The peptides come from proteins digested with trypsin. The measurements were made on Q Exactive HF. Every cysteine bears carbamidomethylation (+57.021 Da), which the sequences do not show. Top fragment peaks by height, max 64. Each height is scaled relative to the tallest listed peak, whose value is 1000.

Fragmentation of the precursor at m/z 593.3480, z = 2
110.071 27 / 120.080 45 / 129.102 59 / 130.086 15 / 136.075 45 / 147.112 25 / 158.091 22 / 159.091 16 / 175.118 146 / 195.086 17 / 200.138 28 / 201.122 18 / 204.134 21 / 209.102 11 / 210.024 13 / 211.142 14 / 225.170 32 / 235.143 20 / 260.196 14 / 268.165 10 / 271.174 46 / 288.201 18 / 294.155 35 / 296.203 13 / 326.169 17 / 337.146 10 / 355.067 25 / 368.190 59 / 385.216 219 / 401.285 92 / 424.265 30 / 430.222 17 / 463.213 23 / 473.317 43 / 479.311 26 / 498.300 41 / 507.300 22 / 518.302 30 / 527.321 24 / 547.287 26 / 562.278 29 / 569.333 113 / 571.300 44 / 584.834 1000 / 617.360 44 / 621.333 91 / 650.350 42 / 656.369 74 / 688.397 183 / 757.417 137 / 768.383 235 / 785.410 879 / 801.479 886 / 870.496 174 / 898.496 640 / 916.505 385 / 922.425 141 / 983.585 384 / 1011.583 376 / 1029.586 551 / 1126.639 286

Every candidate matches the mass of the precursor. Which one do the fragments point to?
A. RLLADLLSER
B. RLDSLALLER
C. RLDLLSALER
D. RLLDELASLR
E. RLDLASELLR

Final answer: E, RLDLASELLR. Count of matched b and y ions: 6 for A, 7 for B, 8 for C, 8 for D and 15 for E.

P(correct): 99%
Fragment matches:
175.118  y1
288.201  y2
401.285  y3
617.360  y5
688.397  y6
801.479  y7
916.505  y8
1029.586  y9
385.216  b3
498.300  b4
569.333  b5
656.369  b6
785.410  b7
898.496  b8
1011.583  b9
158.091  y1-NH3
271.174  y2-NH3
368.190  b3-NH3
768.383  b7-NH3
757.417  a7
870.496  a8
983.585  a9
584.834  precursor-NH3^2